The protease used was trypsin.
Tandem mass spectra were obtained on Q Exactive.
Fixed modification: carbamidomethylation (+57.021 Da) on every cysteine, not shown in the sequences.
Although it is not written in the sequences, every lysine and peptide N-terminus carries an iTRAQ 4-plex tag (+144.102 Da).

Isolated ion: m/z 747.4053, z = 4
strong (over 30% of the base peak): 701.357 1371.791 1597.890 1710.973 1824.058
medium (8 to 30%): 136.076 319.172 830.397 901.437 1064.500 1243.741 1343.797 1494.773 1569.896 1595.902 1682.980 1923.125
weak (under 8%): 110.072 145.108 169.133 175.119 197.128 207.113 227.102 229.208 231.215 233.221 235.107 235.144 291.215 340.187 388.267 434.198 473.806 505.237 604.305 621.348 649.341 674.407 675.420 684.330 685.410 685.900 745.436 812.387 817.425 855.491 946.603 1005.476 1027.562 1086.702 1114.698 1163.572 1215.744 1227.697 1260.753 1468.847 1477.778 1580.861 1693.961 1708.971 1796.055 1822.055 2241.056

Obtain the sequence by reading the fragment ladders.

The precursor ion at m/z 747.4053 carries charge 4+, so its neutral mass is 2985.592 Da.

y ions read from the C-terminal end; the starting point is water plus a proton (19.018):
y1 175.119: +156.101 = R
y3 319.172: +144.053 = a gap that may be G + S (this step gives no order)
y4 434.198: +115.026 = D
y5 505.237: +71.039 = A
y6 604.305: +99.068 = V
y7 701.357: +97.052 = P
y8 830.397: +129.040 = E
y9 901.437: +71.040 = A
y10 1064.500: +163.063 = Y
y11 1163.572: +99.072 = V
Going from the last y ion to the whole peptide (MH+): 1823.03 = an unresolved gap

b series, read from the N-terminus, starting from a proton (1.007):
b 674.407: +673.400 = an unresolved gap
b 946.603: +272.196 = K(+144.10)
b 1114.698: +168.095 = a gap that may be A + P (this step gives no order)
b 1243.741: +129.043 = E
b 1371.791: +128.050 = Q
b 1468.847: +97.056 = P
b 1597.890: +129.043 = E
b 1710.973: +113.083 = L/I
b 1824.058: +113.085 = L/I
b 1923.125: +99.067 = V

That gives [673.400 Da]K[168.095 Da]EQPELLVYAEPVAD[144.053 Da]R; these steps do not settle the rest. L = Leu or Ile.

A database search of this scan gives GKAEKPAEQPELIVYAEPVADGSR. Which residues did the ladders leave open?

The gap of 673.400 is (itraq4)-GK(itraq4)AE, calculated 673.400.
The gap of 168.095 is PA, calculated 168.090.
The gap of 144.053 is GS, calculated 144.053.
Total: 2985.614 Da calculated, 2985.592 Da from the precursor.

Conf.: 90%
Fragment matches: b11 = 1597.890 | b12 = 1710.973 | b9 = 1371.791 | y7 = 701.357 | b13 = 1824.058 | a11 = 1569.896 | b8 = 1243.741 | y3 = 319.172 | b14 = 1923.125 | y10 = 1064.500 | y9 = 901.437 | a12 = 1682.980 | Imm-Y = 136.076 | a9 = 1343.797 | y8 = 830.397 | y5 = 505.237 | b5 = 946.603 | b7 = 1114.698 | y6 = 604.305 | int. PEL = 340.187 | b10 = 1468.847 | b11-NH3 = 1580.861 | y11 = 1163.572 | y1 = 175.119 | int. PV-CO = 169.133 | b12-NH3 = 1693.961 | int. PE = 227.102 | a13 = 1796.055 | a8 = 1215.744 | b4 = 674.407 | tag ion = 145.108 | y8-H2O = 812.387 | y4 = 434.198 | int. YA-CO = 207.113 | b5^2 = 473.806 | a7 = 1086.702 | y7-NH3 = 684.330 | int. YA = 235.107 | int. PV = 197.128